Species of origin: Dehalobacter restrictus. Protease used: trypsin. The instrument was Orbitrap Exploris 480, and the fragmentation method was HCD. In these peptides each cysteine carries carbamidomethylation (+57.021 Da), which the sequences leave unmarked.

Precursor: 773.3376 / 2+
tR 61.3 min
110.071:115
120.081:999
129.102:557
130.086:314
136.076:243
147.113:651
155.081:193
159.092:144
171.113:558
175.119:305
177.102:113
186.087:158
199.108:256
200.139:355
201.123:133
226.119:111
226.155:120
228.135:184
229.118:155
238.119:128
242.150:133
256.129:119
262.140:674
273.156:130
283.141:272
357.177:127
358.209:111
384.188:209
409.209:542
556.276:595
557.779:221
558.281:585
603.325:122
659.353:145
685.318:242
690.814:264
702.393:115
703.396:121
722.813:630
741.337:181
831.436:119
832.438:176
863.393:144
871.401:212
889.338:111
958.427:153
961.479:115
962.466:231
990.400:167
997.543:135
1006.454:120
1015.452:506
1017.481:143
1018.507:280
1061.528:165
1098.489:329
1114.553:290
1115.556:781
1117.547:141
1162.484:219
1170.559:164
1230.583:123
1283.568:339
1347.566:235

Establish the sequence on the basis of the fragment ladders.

Precursor record: m/z 773.3376 | charge 2+ | neutral mass 1544.661 Da.

Beginning at water plus a proton (19.018), read the y ions from the C-terminus:
y1 147.113: +128.095 = K
y2 262.140: +115.027 = D
y3 409.209: +147.069 = F
y4 556.276: +147.067 = F
y5 685.318: +129.042 = E
y6 871.401: +186.083 = W
y7 958.427: +87.026 = S
y8 1015.452: +57.025 = G
y9 1162.484: +147.032 = M(+15.99)
y11 1347.566: +185.082 = a gap that fits A + N, or G + Q (order open)
From: last y ion; to: whole peptide (MH+); difference: 198.10 = a gap that fits P + T (order open)

b-ion ladder, read starting at the N-terminus, from a single proton (1.007):
b2 199.108: +198.101 = a gap that fits P + T (order open)
b3 256.129: +57.021 = G
b4 384.188: +128.059 = Q
b 990.400: +606.212 = a gap that this step does not resolve

Together the steps give {198.101}GQM[Oxidation]GSWEFFDK, with each open stretch written as its mass.

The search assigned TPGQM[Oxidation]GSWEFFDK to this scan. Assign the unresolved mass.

The gap of 198.101 is TP, calculated 198.100.
The peptide's calculated mass is 1544.661 Da.

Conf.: 99%
Ions assigned: Imm-F at 120.081, y(1)-H2O at 129.102, y(1)-NH3 at 130.086, y(1) at 147.113, int PG at 155.081, Imm-W at 159.092, a(2) at 171.113, int GQ at 186.087, b(2) at 199.108, a(3) at 228.135, b(3)-H2O at 238.119, b(3) at 256.129, y(2) at 262.140, int PGQ at 283.141, b(4) at 384.188, y(3) at 409.209, y(4) at 556.276, y(5) at 685.318, y(12)-CH4SO^2+ at 690.814, y(12)^2+ at 722.813, p-CH4SO^2+ at 741.337, y(6) at 871.401, y(7) at 958.427, b(9) at 990.400, y(8) at 1015.452, y(9)-CH4SO at 1098.489, y(9) at 1162.484, y(11)-CH4SO at 1283.568, y(11) at 1347.566